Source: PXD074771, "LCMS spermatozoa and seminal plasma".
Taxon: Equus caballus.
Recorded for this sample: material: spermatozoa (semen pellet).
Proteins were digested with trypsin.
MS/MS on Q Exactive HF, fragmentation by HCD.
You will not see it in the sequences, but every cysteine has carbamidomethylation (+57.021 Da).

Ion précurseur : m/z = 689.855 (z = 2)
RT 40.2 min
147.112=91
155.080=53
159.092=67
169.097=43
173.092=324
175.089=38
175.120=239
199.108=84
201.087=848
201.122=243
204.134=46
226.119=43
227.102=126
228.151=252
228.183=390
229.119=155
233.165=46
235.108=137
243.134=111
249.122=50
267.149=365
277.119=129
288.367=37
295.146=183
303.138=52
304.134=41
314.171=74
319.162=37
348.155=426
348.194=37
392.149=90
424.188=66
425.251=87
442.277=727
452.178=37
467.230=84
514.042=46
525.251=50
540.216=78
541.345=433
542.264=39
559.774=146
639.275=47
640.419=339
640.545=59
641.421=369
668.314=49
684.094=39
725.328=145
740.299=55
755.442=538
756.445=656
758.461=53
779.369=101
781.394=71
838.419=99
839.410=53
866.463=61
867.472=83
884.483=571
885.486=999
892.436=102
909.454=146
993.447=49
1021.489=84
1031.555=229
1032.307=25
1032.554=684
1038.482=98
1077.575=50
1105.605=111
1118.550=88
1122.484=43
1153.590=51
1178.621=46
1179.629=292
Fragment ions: 175.12 = y1 +R; 442.28 = y4 +PAV; 541.35 = y5 +V; 640.42 = y6 +V; 755.44 = y7 +D; 884.48 = y8 +E; 1031.56 = y9 +F; 1178.62 = y10 +F; 201.09 = b2 +AE; 348.16 = b3 +F; 425.25 = y4-NH3; 173.09 = a2; 314.17 = int DVV; 424.19 = int EFF
Proposed peptides:
#1 AEFFEDVVPAVR | almost certain, 99%
Modified residues: none; Molecular formula: C64H95N15O19; Bond coverage: 8 of 11; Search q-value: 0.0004; Order not fixed by the main ion series: A1-E2, P9-V11